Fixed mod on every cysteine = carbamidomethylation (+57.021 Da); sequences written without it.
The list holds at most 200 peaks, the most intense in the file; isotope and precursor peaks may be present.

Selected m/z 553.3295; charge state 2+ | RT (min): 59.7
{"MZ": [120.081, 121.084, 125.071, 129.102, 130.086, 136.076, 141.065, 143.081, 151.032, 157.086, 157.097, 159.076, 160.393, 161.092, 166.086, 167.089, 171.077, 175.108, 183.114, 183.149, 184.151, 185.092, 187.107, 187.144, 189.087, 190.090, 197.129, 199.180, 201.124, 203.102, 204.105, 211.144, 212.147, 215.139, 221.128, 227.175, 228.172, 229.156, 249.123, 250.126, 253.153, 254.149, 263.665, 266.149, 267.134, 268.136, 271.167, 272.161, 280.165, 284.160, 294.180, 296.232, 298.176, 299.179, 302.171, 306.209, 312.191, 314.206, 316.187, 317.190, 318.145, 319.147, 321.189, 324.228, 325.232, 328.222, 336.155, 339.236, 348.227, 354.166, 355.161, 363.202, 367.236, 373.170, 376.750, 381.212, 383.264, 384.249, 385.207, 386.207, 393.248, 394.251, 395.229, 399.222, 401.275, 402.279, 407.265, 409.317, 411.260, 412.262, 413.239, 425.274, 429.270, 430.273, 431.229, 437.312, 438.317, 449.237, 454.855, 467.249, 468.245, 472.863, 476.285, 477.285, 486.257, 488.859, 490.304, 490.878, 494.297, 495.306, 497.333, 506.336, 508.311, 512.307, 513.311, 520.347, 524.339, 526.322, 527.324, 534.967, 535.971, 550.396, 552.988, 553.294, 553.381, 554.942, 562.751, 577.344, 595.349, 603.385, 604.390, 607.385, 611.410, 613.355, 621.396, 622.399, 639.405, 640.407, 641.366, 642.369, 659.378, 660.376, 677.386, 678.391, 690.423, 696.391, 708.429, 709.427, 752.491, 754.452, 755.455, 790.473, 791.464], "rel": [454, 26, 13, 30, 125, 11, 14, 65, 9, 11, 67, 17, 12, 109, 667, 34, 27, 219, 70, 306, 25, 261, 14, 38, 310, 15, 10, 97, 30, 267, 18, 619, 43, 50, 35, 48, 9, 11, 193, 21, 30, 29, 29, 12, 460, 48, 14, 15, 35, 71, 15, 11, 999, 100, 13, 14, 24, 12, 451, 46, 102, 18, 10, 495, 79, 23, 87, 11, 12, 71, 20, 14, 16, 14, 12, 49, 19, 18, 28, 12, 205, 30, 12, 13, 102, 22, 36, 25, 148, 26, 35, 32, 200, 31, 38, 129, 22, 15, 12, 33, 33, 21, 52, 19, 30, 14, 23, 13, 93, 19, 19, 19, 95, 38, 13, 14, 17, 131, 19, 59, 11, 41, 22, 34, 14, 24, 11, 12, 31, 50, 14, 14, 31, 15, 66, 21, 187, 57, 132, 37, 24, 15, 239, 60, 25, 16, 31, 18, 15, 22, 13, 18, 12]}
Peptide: TTLIPILSTF
Match confidence: 0.99
Mods: none | Monoisotopic mass: 1104.6431 Da | Bonds covered: 8 of 9 | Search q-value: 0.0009 | Protein's organism: Homo sapiens | Peptide ends: one end was not made by the enzyme | Residues whose order the peaks leave open: none
Annotated peaks: 166.086 y1 | 267.134 y2 | 354.166 y3 | 467.249 y4 | 677.386 y6 | 790.473 y7 | 203.102 b2 | 316.187 b3 | 429.270 b4 | 526.322 b5 | 639.405 b6 | 752.491 b7 | 249.123 y2-H2O | 336.155 y3-H2O | 449.237 y4-H2O | 659.378 y6-H2O | 185.092 b2-H2O | 298.176 b3-H2O | 411.260 b4-H2O | 508.311 b5-H2O | 621.396 b6-H2O | 175.108 a2 | 401.275 a4 | 611.410 a6 | 161.092 int. ST-CO | 171.077 int. ST-H2O | 183.114 int. LS-H2O | 183.149 int. IP-CO | 187.144 int. TL-CO | 189.087 int. ST | 197.129 int. TL-H2O | 199.180 int. LI-CO | 201.124 int. LS | 211.144 int. IP | 215.139 int. TL | 227.175 int. LI | 284.160 int. LST-H2O | 302.171 int. LST | 314.206 int. ILS | 324.228 int. LIP | 328.222 int. TLI | 425.274 int. TLIP | 437.312 int. LIPI | 512.307 int. PILST | 120.081 F immonium | 121.084 F immonium M+1 | 167.089 y1 M+1 | 184.151 int. IP-CO M+1 | 190.090 int. ST M+1 | 204.105 b2 M+1 | 212.147 int. IP M+1 | 250.126 y2-H2O M+1 | 268.136 y2 M+1 | 299.179 b3-H2O M+1 | 317.190 b3 M+1 | 325.232 int. LIP M+1 | 402.279 a4 M+1 | 412.262 b4-H2O M+1 | 430.273 b4 M+1 | 438.317 int. LIPI M+1 | 513.311 int. PILST M+1 | 527.324 b5 M+1 | 622.399 b6-H2O M+1 | 640.407 b6 M+1 | 660.376 y6-H2O M+1 | 678.391 y6 M+1

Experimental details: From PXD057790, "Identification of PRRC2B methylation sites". Species of origin: Homo sapiens. The study asks whether arginines in the RG-rich regions of the human RNA-binding protein PRRC2B are methylated. HA-tagged PRRC2B was immunoprecipitated from transfected HEK 293T cells, digested with chymotrypsin and analysed by LC-MS/MS to map methylated arginines. The sample: strain: HEK 293T; extract: chymotrypsin digest. Digestion was done with chymotrypsin. The spectra come from Q Exactive, and fragmentation was by HCD.